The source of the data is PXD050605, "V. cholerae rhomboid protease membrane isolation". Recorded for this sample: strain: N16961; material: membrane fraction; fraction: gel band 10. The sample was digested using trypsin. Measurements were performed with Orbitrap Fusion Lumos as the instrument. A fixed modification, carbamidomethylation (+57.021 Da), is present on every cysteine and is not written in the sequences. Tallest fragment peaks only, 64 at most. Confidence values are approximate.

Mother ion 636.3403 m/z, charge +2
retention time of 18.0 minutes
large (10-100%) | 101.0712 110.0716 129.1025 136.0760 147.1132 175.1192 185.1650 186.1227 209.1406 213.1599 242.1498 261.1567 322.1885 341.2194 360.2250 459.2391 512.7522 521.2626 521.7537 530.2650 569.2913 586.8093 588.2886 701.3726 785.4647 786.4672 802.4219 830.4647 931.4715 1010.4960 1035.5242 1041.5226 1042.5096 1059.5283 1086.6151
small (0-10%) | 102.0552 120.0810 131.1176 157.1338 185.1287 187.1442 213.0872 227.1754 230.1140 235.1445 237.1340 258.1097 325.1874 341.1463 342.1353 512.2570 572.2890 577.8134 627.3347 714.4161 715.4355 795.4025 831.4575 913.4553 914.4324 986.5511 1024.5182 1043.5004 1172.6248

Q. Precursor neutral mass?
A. Result 1270.666 Da; calc: (m/z − 1.00728) × 2.

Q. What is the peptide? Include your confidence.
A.
1) VLQETIEHFR [0.99]

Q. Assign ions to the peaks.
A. 175.1192 is y1, 322.1885 is y2, 588.2886 is y4, 701.3726 is y5, 802.4219 is y6, 931.4715 is y7, 1059.5283 is y8, 530.2650 is y8 2+, 586.8093 is y9 2+, 213.1599 is b2, 341.2194 is b3, 913.4553 is y7-H2O, 914.4324 is y7-NH3, 1041.5226 is y8-H2O, 1042.5096 is y8-NH3, 521.2626 is y8-H2O 2+, 521.7537 is y8-NH3 2+, 185.1650 is a2, 627.3347 is prec-H2O 2+, 230.1140 is internal-QE-CO, 242.1498 is internal-LQ, 258.1097 is internal-QE, 101.0712 is immonium Q, 102.0552 is immonium E, 110.0716 is immonium H, 120.0810 is immonium F

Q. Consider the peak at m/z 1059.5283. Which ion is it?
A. The peak at m/z 1059.5283 is assigned to y8, which represents the last 8 residues (QETIEHFR), charge 1+.

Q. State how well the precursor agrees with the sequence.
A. m/z (calc) = 636.3408; error = -0.7 ppm.

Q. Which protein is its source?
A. Flagellar biosynthesis protein FlhF (VC_2068, Q9KQD2), residues 407 to 416.